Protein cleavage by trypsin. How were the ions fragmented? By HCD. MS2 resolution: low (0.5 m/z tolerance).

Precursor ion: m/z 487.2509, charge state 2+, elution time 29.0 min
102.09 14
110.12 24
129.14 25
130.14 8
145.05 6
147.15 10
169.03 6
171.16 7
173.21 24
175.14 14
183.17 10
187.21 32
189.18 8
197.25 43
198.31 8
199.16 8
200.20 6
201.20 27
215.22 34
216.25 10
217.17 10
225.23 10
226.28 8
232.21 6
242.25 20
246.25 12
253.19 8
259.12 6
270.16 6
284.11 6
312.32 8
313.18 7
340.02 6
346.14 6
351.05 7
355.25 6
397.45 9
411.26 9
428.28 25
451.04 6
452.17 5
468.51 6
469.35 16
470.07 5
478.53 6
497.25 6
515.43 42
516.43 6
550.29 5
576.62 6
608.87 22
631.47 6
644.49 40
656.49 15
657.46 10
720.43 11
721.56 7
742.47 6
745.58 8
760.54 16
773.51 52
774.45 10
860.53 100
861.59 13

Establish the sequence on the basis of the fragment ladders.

Precursor m/z = 487.2509, charge = 2+, neutral mass = 972.487 Da.

Beginning at water plus a proton (19.018), read the y ions from the C-terminus:
y1 175.14: +156.12 = R
y2 232.21: +57.07 = G
y4 428.28: +196.07 = a gap that may be P + V (this step gives no order)
y5 515.43: +87.15 = S
y6 644.49: +129.06 = E
y7 773.51: +129.02 = E
y8 860.53: +87.02 = S
Gap between the last y ion and the whole peptide (MH+): 112.96 = L/I

The b-ion series, read from the N-terminus, with a start of 1.007 (one proton):
b2 201.20: +200.19 = a gap that may be A + E, or L/I + S, or T + V (this step gives no order)
b? 742.47: +541.27 = a gap of unknown composition
Gap between the last b ion and the whole peptide (MH+, less water): 213.01 = a gap that may be G + R, or N + V (this step gives no order)

So far the sequence reads LSEES<gap 196.07>GR, with masses in place of the unread parts. Mass does not tell L from I, so L stands for either.

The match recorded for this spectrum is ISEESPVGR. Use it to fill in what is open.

The gap of 196.07 is PV, calculated 196.121.
Its calculated mass is 972.488 Da, and the precursor gives 972.487.

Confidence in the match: confident
Fragment annotation:
* 173.21 = a(2)
* 175.14 = y(1)
* 183.17 = b(2)-H2O
* 201.20 = b(2)
* 232.21 = y(2)
* 312.32 = b(3)-H2O
* 428.28 = y(4)
* 478.53 = precursor-H2O²⁺
* 515.43 = y(5)
* 516.43 = y(5) isotope
* 644.49 = y(6)
* 742.47 = b(7)
* 773.51 = y(7)
* 774.45 = y(7) isotope
* 860.53 = y(8)
* 861.59 = y(8) isotope